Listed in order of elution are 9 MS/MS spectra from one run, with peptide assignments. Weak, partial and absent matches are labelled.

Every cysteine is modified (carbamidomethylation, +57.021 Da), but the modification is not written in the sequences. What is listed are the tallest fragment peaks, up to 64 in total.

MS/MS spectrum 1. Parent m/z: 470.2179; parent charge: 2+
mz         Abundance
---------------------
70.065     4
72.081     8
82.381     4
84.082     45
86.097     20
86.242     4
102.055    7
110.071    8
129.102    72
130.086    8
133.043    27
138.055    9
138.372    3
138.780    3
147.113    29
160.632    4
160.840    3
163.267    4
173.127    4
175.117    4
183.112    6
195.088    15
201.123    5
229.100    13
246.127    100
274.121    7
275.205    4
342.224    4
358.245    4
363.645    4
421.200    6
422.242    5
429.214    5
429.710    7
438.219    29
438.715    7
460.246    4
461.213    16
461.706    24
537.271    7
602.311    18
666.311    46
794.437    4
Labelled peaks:
y1	147.113
y2	275.205
y3	422.242
y4	537.271
y5	666.311
b2	274.121
y1-H2O	129.102
y1-NH3	130.086
y3-CH4SO	358.245
y5-CH4SO	602.311
a1	133.043
a2	246.127
parent-CH4SO^2+	438.219
parent-H2O^2+	461.213
parent-NH3^2+	461.706
Imm-K-NH3	84.082
Imm-L/I	86.097
Imm-E	102.055
Suggested sequence: CLEDM(+15.99)KK - 0.99

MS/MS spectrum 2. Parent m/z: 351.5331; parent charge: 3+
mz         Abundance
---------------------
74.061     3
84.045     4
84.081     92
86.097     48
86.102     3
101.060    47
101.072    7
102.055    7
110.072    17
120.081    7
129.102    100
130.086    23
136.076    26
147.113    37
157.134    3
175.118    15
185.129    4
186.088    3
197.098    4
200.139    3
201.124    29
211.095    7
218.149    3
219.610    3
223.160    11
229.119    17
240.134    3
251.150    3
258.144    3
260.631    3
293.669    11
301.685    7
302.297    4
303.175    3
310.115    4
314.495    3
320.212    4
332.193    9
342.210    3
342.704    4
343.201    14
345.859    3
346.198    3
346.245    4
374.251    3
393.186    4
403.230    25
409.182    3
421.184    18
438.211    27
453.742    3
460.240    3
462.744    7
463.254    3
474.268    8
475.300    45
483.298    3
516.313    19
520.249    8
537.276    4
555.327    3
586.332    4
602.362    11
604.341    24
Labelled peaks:
y1	147.113
y1^2+	74.061
y3	332.193
y4	403.230
y5	516.313
y9^2+	462.744
b4	438.211
b4^2+	219.610
b5	537.276
b9^2+	453.742
y1-H2O	129.102
y1-NH3	130.086
y2-NH3	258.144
b4-NH3	421.184
b4-NH3^2+	211.095
b5-NH3	520.249
b5-NH3^2+	260.631
parent-NH3^3+	345.859
internal GDH	310.115
internal GDHV	409.182
Imm-Q-NH3	84.045
Imm-K-NH3	84.081
Imm-L/I	86.097
Imm-Q	101.072
Imm-H	110.072
Suggested sequence: KGDHVLAGQK - 0.99

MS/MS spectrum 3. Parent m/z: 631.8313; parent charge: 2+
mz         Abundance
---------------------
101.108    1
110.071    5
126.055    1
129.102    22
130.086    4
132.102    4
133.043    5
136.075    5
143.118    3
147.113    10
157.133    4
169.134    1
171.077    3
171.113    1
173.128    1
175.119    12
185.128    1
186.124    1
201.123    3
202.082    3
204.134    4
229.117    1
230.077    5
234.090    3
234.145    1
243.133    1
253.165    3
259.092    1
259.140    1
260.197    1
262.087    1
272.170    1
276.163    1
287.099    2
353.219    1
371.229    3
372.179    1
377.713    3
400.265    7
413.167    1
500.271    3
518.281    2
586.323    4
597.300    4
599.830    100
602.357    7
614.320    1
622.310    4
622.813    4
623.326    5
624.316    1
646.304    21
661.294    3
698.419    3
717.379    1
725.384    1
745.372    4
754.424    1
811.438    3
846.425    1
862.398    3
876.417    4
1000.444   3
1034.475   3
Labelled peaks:
y1	175.119
y2	276.163
y6	602.357
y7	717.379
y8	846.425
b5	661.294
y2-NH3	259.140
b2-NH3	253.165
parent-CH4SO^2+	599.830
parent-H2O^2+	622.813
parent-NH3^2+	623.326
Suggested sequence: LRM(+15.99)EDALAATR - 0.90

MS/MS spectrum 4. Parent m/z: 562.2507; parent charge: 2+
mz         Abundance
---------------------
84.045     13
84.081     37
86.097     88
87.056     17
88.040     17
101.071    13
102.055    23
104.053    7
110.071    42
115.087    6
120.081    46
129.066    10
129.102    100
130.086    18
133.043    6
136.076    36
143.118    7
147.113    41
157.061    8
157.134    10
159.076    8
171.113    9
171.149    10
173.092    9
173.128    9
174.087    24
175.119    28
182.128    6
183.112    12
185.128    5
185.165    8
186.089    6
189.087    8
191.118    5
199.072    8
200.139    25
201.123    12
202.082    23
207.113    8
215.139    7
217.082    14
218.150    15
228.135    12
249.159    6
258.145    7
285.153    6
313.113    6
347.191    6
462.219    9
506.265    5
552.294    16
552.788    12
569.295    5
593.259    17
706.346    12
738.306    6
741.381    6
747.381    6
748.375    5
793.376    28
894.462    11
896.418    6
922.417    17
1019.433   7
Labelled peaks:
y1	147.113
y2	218.150
y3	347.191
y4	462.219
y5	593.259
y6	706.346
y7	793.376
y8	922.417
b2	202.082
y1-H2O	129.102
y1-NH3	130.086
y2-H2O	200.139
y2-NH3	201.123
b3-H2O	313.113
a1	87.056
a2	174.087
Imm-E-H2O	84.045
Imm-K-NH3	84.081
Imm-L/I	86.097
Imm-D	88.040
Imm-E	102.055
Imm-M	104.053
Suggested sequence: NSESLMDEAK - 0.99

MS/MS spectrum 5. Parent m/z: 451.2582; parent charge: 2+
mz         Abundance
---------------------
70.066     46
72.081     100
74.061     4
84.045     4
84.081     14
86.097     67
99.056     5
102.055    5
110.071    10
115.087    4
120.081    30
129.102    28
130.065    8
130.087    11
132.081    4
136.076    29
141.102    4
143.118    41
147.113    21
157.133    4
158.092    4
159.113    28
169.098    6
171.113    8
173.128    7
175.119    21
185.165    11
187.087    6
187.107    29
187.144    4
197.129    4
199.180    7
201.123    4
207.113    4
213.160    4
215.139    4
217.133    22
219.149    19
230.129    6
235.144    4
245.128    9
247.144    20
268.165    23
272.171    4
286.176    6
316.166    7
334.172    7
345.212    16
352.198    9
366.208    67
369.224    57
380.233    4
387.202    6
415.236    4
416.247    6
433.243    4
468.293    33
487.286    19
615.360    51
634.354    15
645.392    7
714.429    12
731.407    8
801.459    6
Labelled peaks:
y1	147.113
y3	345.212
y4	416.247
y5	487.286
y6	634.354
y7	731.407
y7^2+	366.208
b2	171.113
b3	268.165
b4	415.236
y1-H2O	129.102
y1-NH3	130.087
y5-H2O^2+	235.144
a2	143.118
internal PFA	316.166
internal PFAA	387.202
Imm-P	70.066
Imm-T	74.061
Imm-K-NH3	84.081
Imm-L/I	86.097
Imm-F	120.081
Suggested sequence: GIPFAAPTK - 0.90
From protein: Bile salt-activated lipase (CEL, P19835); Location: 52-60; Species: Homo sapiens
Further peaks fit a co-eluting peptide: VSVFVPPR, 2+, precursor 450.77. Ions: y1 175.119, b2 187.107, y2 272.171, b3 286.176, y3 369.224, b4 433.243, y4 468.293, y5 615.360, y6 714.429, y7 801.459

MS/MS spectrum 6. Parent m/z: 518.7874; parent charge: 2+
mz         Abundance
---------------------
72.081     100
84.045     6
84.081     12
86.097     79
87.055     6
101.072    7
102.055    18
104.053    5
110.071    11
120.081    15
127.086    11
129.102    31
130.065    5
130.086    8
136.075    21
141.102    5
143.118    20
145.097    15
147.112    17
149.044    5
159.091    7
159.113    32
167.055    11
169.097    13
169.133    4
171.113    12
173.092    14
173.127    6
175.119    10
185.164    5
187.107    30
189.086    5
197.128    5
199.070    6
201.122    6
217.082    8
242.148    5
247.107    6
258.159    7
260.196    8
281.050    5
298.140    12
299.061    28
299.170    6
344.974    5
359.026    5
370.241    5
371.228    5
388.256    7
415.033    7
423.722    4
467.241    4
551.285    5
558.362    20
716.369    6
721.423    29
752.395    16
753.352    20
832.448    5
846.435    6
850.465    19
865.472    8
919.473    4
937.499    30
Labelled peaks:
y1	147.112
y2	260.196
y3	388.256
y5	558.362
y6	721.423
y7	850.465
y8	937.499
b2	187.107
y1-H2O	129.102
y1-NH3	130.086
y3-NH3	371.228
y7-H2O	832.448
b2-H2O	169.097
b3-H2O	298.140
a2	159.113
internal GL-CO	143.118
internal GL	171.113
internal SE-CO	189.086
internal SE-H2O	199.070
internal SE	217.082
internal LQ	242.148
internal GLQ	299.170
Imm-V	72.081
Imm-E-H2O	84.045
Imm-K-NH3	84.081
Imm-L/I	86.097
Imm-Q	101.072
Imm-E	102.055
Imm-Y	136.075
Suggested sequence: VSEYGLQLK - 0.99

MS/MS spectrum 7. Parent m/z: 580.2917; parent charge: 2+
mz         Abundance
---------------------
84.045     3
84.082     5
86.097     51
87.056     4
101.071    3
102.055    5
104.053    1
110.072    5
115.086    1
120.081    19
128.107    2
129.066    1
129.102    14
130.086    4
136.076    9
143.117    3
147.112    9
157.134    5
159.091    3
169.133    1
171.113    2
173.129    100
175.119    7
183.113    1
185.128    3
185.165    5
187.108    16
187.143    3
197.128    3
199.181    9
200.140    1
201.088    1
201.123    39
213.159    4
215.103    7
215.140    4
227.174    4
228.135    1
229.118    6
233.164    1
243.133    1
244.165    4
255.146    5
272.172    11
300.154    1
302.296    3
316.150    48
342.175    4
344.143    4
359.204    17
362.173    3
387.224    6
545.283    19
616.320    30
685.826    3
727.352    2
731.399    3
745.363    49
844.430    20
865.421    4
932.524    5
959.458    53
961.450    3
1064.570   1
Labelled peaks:
y1	175.119
y2	272.172
y3	359.204
y4	545.283
y5	616.320
y6	745.363
y7	844.430
y8	959.458
b2	201.123
b3	316.150
y2-NH3	255.146
y3-NH3	342.175
y5-NH3^2+	300.154
y6-H2O	727.352
b2-H2O	183.113
a2	173.129
internal DV-CO	187.108
internal EA	201.088
internal DV	215.103
internal LD	229.118
internal DVE	344.143
Imm-E-H2O	84.045
Imm-L/I	86.097
Imm-E	102.055
Imm-W	159.091
Suggested sequence: SLDVEAWSPR - 0.50; SIDVEAWSPR - 0.50
The I/L forms fit the peaks equally well.

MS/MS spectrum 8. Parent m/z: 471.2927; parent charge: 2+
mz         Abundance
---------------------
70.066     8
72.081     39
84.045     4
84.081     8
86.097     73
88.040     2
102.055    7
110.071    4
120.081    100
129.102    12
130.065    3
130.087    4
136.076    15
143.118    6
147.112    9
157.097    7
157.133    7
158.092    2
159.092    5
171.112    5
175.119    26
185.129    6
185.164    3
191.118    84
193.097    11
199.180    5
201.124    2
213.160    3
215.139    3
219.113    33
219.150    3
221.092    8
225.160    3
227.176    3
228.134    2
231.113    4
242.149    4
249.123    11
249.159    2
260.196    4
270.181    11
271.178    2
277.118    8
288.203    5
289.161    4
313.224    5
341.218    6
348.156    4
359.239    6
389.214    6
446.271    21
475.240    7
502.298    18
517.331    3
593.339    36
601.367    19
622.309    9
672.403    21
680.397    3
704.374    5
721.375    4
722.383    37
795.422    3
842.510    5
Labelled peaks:
y1	175.119
y3	389.214
y4	502.298
y5	601.367
y6	672.403
y8	842.510
b2	157.097
b3	270.181
b4	341.218
y1-NH3	158.092
a2	129.102
a4	313.224
internal GLA	242.149
Imm-V	72.081
Imm-L/I	86.097
Imm-D	88.040
Suggested sequence: VGLAVLVDR - 0.99

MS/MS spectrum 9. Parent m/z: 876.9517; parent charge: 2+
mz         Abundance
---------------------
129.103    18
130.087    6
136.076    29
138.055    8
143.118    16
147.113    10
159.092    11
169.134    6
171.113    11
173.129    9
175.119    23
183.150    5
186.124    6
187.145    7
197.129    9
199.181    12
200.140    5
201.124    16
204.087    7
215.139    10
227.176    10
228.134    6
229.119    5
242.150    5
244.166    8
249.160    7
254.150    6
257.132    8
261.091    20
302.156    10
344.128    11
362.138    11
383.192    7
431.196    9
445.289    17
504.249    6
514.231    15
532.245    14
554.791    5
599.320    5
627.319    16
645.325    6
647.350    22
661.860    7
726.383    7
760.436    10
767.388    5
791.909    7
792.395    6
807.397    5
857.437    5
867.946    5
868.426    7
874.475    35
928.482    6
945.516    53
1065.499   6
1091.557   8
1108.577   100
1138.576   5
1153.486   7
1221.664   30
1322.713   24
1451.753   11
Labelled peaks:
y1	175.119
y4	445.289
y6	647.350
y7	760.436
y8	874.475
y9	945.516
y10	1108.577
y10^2+	554.791
y11	1221.664
y12	1322.713
y12^2+	661.860
y13	1451.753
y13^2+	726.383
y14^2+	791.909
b2	171.113
b3	302.156
b4	431.196
b5	532.245
b6	645.325
y9-NH3	928.482
y10-NH3	1091.557
b5-H2O	514.231
b6-H2O	627.319
a2	143.118
a5	504.249
parent-H2O^2+	867.946
internal IS-CO	173.129
internal TI-CO	187.145
internal TI-H2O	197.129
internal AK	200.140
internal IS	201.124
internal TI	215.139
internal NI	228.134
internal ME	261.091
internal MET-H2O	344.128
internal MET	362.138
Imm-Y	136.076
Suggested sequence: GIMETIYANISDAAKR - 0.99

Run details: Proteolysis was carried out with trypsin.